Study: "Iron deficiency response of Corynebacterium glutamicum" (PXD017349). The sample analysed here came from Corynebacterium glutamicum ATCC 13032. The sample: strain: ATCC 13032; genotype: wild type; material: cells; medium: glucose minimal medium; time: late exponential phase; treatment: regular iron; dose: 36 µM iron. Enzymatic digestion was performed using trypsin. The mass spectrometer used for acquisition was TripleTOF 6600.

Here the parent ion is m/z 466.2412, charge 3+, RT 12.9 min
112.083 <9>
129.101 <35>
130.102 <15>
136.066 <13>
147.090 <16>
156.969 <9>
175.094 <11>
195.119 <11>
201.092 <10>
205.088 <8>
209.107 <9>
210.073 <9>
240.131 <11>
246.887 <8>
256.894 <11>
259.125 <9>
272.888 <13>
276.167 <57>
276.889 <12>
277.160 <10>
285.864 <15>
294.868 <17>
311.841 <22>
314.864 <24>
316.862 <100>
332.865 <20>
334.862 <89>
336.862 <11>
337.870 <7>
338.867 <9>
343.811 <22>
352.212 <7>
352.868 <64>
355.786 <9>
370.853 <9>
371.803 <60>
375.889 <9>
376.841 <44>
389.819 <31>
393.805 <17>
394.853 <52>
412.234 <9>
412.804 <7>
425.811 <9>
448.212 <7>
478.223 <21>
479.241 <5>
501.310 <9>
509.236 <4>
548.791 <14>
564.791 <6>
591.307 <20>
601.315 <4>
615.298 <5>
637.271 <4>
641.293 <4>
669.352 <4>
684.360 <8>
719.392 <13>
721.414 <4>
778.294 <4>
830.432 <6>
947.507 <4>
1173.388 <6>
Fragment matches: y2 +TR 276.167 | y4 +SD 478.223 | y5 +L 591.307 | y6 +K 719.392 | y8 +VE 947.507 | y7-H2O 830.432
Putative peptide: M[+15.9949]KSSVEKLSDTR [90%]
Monoisotopic mass: 1395.7028 Da
Error: -0.7 ppm
Share of listed intensity explained: 11%
Bonds covered: 5 of 11
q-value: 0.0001
Measured neutral mass: 1395.702 Da
Order not fixed by the main ion series: M1-S4, V5-E6, S9-D10, T11-R12